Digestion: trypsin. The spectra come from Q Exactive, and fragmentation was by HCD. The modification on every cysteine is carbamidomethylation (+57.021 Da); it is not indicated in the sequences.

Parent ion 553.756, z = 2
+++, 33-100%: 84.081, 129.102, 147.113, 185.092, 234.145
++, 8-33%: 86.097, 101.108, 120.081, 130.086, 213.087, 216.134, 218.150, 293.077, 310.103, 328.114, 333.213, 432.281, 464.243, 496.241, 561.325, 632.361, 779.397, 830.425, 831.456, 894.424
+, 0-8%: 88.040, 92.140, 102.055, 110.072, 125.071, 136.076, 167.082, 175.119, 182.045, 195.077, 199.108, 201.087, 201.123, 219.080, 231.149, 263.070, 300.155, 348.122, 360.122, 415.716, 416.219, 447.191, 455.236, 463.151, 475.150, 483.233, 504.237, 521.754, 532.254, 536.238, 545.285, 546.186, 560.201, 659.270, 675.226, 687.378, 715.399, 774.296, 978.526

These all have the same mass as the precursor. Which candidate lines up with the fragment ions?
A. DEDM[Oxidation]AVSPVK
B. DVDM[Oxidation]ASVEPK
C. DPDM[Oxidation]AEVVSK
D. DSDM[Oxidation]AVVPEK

C, peptide DPDM[Oxidation]AEVVSK.

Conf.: very strong, 99%
Peak labels: 129.102 [y1-H2O] | 84.081 [imm. K-NH3] | 234.145 [y2] | 185.092 [a2] | 147.113 [y1] | 213.087 [b2] | 496.241 [y9²⁺] | 328.114 [b3] | 333.213 [y3] | 632.361 [y6] | 130.086 [y1-NH3] | 464.243 [y9-CH4SO²⁺] | 894.424 [y8] | 216.134 [y2-H2O] | 830.425 [y8-CH4SO] | 432.281 [y4] | 779.397 [y7] | 561.325 [y5] | 101.108 [imm. K] | 310.103 [b3-H2O] | 715.399 [y7-CH4SO] | 675.226 [b6] | 88.040 [a1] | 774.296 [b7] | 263.070 [int(DM[Oxidation])] | 300.155 [int(AEV)] | 195.077 [b2-H2O] | 360.122 [int(PDM[Oxidation])] | 475.150 [b4] | 560.201 [int(PDM[Oxidation]AE)] | 521.754 [parent-CH4SO²⁺] | 463.151 [int(DM[Oxidation]AE)] | 201.087 [int(AE)] | 546.186 [b5] | 219.080 [int(M[Oxidation]A)] | 447.191 [int(M[Oxidation]AEV)] | 348.122 [int(M[Oxidation]AE)] | 102.055 [imm. E] | 659.270 [int(PDM[Oxidation]AEV)]